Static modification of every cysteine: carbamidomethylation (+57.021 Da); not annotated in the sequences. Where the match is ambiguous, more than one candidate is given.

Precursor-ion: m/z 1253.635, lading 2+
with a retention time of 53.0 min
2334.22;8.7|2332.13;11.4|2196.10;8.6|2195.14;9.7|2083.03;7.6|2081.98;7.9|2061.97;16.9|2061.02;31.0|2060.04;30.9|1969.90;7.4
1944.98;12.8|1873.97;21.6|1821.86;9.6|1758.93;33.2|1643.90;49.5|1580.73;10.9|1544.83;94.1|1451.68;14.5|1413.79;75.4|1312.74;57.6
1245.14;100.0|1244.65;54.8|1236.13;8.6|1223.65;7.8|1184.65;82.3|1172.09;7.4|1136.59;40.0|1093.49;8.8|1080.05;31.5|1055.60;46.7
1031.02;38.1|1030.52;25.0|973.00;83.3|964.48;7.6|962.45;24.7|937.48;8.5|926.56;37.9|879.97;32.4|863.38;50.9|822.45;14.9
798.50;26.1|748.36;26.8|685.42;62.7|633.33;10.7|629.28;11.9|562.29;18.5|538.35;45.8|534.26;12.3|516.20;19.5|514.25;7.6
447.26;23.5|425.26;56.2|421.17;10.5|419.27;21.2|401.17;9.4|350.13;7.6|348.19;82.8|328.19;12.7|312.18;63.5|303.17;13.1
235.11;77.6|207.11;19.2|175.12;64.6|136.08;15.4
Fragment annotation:
y1	175.12
y2	312.18
y3	425.26
y4	538.35
y5	685.42
y6	798.50
y7	926.56
y8	1055.60
y9	1184.65
y10	1312.74
y11	1413.79
y12	1544.83
y13	1643.90
y13(2+)	822.45
y14	1758.93
y14(2+)	879.97
y15	1873.97
y15(2+)	937.48
y16	1944.98
y16(2+)	973.00
y17(2+)	1030.52
y18(2+)	1080.05
y19(2+)	1136.59
b2	235.11
b3	348.19
b4	447.26
b5	562.29
b7	748.36
b8	863.38
b9	962.45
b10	1093.49
b13	1451.68
b14	1580.73
b16	1821.86
y16-NH3(2+)	964.48
a2	207.11
a4	419.27
prec-H2O(2+)	1244.65
prec-NH3(2+)	1245.14
internal-LVD	328.19
internal-VDAD	401.17
Y immonium	136.08
y17(2+)+i	1031.02
Assignment: YALVDADDVMTKEEQIFLLHR
P(correct): 99%
Close rivals: none close
Monoisotopic mass: 2505.2574 Da | Explained intensity: 87% | From protein: Parathyroid hormone/parathyroid hormone-related peptide receptor (PTH1R, Q03431) | Protein positions: 23-43 | Organism: Homo sapiens | Precursor neutral mass: 2505.255 Da

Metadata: Sample organism: Homo sapiens. For these spectra the fragmentation method was HCD.